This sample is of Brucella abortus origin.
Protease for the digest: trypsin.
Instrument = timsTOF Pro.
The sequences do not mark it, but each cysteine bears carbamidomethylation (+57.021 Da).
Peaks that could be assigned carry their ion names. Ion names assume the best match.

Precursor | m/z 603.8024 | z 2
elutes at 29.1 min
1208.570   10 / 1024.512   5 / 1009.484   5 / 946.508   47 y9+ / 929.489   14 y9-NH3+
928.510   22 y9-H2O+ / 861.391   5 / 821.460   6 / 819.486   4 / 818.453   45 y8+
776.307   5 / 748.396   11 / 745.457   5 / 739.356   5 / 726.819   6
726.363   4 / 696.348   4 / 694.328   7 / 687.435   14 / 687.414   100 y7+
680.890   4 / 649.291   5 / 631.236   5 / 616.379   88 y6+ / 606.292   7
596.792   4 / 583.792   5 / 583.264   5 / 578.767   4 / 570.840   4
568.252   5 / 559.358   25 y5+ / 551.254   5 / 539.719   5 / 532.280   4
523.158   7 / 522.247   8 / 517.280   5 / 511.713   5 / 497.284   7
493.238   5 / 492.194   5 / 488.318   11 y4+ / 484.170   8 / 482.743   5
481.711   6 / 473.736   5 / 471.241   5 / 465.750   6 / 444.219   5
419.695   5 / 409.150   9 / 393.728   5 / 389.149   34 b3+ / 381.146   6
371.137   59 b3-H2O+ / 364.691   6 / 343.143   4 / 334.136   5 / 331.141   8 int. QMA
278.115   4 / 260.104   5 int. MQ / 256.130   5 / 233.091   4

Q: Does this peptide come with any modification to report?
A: No, none.

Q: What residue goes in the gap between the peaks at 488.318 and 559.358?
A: Subtraction gives 71.040, which matches the residue mass of alanine (A) (71.037).

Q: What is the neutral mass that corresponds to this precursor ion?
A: With 1.00728 as the proton mass, (m/z − 1.00728) × 2 = 1205.590 Da.

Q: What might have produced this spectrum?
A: EMQMAGATVLR (prob. 0.99)

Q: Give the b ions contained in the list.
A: b3.